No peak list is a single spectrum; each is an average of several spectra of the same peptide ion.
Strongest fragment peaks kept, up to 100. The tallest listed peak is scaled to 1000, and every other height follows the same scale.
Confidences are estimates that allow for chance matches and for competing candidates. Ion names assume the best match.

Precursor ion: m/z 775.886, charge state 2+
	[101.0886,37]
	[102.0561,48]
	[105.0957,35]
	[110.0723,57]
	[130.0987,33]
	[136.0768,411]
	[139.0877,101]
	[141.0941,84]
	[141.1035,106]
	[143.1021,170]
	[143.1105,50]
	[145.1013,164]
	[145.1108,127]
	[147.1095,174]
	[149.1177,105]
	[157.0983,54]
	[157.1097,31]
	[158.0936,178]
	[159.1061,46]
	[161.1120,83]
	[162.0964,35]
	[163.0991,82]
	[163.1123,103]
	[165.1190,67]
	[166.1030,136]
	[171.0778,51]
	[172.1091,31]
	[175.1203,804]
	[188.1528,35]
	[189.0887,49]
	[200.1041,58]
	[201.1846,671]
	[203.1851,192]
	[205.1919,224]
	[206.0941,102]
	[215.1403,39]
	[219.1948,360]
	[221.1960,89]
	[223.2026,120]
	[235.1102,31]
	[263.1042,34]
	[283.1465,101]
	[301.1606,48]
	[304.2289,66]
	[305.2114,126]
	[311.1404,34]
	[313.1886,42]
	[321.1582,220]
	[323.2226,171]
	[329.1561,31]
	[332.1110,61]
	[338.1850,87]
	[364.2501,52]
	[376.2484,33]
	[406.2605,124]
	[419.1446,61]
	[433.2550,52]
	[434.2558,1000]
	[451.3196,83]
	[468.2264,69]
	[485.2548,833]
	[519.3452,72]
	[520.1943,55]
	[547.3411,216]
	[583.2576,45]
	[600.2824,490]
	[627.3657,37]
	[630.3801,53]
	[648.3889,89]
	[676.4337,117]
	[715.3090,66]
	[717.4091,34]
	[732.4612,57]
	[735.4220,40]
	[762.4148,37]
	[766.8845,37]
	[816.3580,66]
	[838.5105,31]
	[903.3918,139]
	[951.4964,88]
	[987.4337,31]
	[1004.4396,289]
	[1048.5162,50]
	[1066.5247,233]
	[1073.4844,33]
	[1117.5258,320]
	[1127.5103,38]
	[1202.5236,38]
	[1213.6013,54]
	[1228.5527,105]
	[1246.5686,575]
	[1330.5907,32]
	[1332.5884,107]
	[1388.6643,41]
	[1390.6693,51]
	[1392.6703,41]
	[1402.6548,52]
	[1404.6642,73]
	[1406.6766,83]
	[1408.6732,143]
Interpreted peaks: y1 = 175.1203, y2 = 338.1850, y3 = 485.2548, y4 = 600.2824, y5 = 715.3090, y6 = 816.3580, y7 = 903.3918, y8 = 1004.4396, y9 = 1117.5258, b1 = 434.2558, b2 = 547.3411, b3 = 648.3889, b4 = 735.4220, b6 = 951.4964, b7 = 1066.5247, b8 = 1213.6013, y1-18 = 157.1097, y1-17 = 158.0936, y2-17 = 321.1582, y3-17 = 468.2264, y4-17 = 583.2576, b3-18 = 630.3801, b4-18 = 717.4091, b7-18 = 1048.5162, a1 = 406.2605, a2 = 519.3452, prec-18(2+) = 766.8845, internal TS-18 = 171.0778, internal TS = 189.0887, internal IT = 215.1403, internal DF-28 = 235.1102, internal DF = 263.1042, internal FY-28 = 283.1465, internal FY = 311.1404, internal TDD = 332.1110, internal STDD = 419.1446, imm(E) = 102.0561, imm(Y) = 136.0768, tag ion = 305.2114
Peptide call: (+304.21)-EITSTDDFYR
ID confidence: near certain, 99%
PTMs: an iTRAQ 8-plex tag on the N-terminus
Chemical formula: C61[13C]7H103N16[15N]O24
Calculated monoisotopic mass: 1549.7567 Da
Source protein: Pyruvate kinase I (pykF, P0AD61)
Order not fixed by the main ion series: none

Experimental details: Material from Escherichia coli was analysed. The fragmentation method was HCD.